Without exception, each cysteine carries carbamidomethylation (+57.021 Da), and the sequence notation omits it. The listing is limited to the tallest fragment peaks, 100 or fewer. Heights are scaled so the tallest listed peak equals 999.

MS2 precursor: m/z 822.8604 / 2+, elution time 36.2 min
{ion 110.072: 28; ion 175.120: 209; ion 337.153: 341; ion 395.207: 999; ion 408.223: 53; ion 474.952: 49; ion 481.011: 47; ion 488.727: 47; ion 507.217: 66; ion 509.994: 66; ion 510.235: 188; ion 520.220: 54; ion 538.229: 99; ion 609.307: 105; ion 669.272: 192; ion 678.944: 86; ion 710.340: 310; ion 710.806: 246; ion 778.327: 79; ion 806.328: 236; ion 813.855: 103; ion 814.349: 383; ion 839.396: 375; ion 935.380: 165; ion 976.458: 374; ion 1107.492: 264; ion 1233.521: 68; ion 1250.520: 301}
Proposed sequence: [-17.0265]-QPQSNMHETVDGYR (prob. 99%)
Modified residues: cyclisation to pyroglutamate on the N-terminus | Mass error: +3.9 ppm | Share of listed intensity explained: 81% | Protein match: Exocyst complex component 6 (EXOC6, Q8TAG9) | Protein's organism: Homo sapiens | Measured neutral mass: 1643.706 Da | Residues whose order the peaks leave open: Q1-Q3, S4-N5, G12-Y13
Peaks accounted for:
110.072 → imm(H)
175.120 → y1
337.153 → b3
395.207 → y3
488.727 → y8++
510.235 → y4
520.220 → b5-H2O
538.229 → b5
609.307 → y5
669.272 → b6
806.328 → b7
813.855 → precursor-H2O++
814.349 → precursor-NH3++
839.396 → y7
935.380 → b8
976.458 → y8
1107.492 → y9
1250.520 → b11

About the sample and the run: The sample under study is from Homo sapiens. Which fragmentation method? HCD.